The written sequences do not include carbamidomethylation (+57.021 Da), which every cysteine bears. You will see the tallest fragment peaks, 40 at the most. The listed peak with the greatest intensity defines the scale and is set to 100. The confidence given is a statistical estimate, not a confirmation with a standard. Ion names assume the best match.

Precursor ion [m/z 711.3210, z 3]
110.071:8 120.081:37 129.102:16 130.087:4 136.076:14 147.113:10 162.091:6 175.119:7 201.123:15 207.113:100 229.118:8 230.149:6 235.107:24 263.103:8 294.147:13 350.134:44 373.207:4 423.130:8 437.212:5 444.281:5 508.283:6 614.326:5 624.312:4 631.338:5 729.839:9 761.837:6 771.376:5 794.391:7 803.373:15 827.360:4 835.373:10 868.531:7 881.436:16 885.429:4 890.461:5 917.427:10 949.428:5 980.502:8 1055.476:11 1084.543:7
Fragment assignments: 110.071 [H immonium], 120.081 [F immonium], 129.102 [y1-H2O], 130.087 [y1-NH3], 147.113 [y1], 201.123 [int(DI-CO)], 207.113 [a2], 229.118 [int(DI)], 230.149 [y2-CH4SO], 235.107 [b2], 263.103 [int(FD)], 294.147 [y2], 350.134 [b3], 423.130 [int(FCD)], 444.281 [y4-CH4SO], 508.283 [y4], 624.312 [y11 2+], 729.839 [y13-CH4SO 2+], 761.837 [y13 2+], 803.373 [y14-CH4SO 2+], 835.373 [y14 2+], 890.461 [y8-CH4SO], 917.427 [y16-CH4SO 2+], 949.428 [y16 2+], 1084.543 [y10-CH4SO]
Sequence: SFDIFCDVGHM[+15.9949]ALDTLM[+15.9949]K
Estimated confidence: 90%
Alternatives: -
Formula: C92H142N22O30S3
Monoisotopic mass: 2130.9424 Da
Error: -0.6 ppm
Intensity explained: 78%
Cleavages seen: 8 of 17
From protein: Cytochrome P450 4B1 (Cyp4b1, Q64462)
Protein positions: 177-194
Measured neutral mass: 2130.941 Da

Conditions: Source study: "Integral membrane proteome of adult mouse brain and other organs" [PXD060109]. The sample under study is from Mus musculus. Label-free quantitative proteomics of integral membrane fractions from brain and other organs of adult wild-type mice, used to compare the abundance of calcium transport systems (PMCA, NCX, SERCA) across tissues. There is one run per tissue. Digestion was done with trypsin.